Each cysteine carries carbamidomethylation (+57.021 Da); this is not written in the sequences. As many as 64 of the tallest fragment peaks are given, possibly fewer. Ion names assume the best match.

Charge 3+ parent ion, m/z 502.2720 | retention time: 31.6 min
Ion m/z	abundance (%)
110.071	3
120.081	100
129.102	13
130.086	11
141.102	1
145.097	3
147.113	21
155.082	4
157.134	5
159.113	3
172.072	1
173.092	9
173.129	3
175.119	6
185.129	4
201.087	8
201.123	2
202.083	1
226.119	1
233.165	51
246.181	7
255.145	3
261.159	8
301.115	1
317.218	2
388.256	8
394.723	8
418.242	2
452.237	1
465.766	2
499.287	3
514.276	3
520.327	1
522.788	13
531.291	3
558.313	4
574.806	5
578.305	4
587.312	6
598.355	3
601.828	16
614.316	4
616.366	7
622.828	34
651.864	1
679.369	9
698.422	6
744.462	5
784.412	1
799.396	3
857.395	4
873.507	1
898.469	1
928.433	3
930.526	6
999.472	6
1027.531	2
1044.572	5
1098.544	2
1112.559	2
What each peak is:
120.081	immonium F
129.102	y1-H2O
130.086	y1-NH3
147.113	y1
157.134	LA-CO internal
159.113	y3^2
172.072	NG internal
173.092	AE-CO internal
185.129	LA internal
201.087	AE internal
233.165	a2
246.181	y2
261.159	b2
301.115	ENG internal
317.218	y3
388.256	y4
465.766	y9^2
514.276	y10-NH3^2
522.788	y10^2
578.305	y11-H2O^2
587.312	y11^2
598.355	y6-H2O
614.316	y12-NH3^2
616.366	y6
622.828	y12^2
679.369	y13^2
744.462	y7
873.507	y8
930.526	y9
1044.572	y10
Proposed peptide: FLAENGEKIDAAVK (99%)
Elemental formula: C67H109N17O22
Precursor error: +0.6 ppm
Bonds covered: 12 of 13
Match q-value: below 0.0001
Protein: Chaperone protein DnaK (dnaK, Q0RBC4)
Position in protein: 522-535

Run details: Taxon: Frankia alni ACN14a. Experimental condition: strain: ACN14a. Peptides were generated by digestion with trypsin. The experiment used Q Exactive as its mass spectrometer.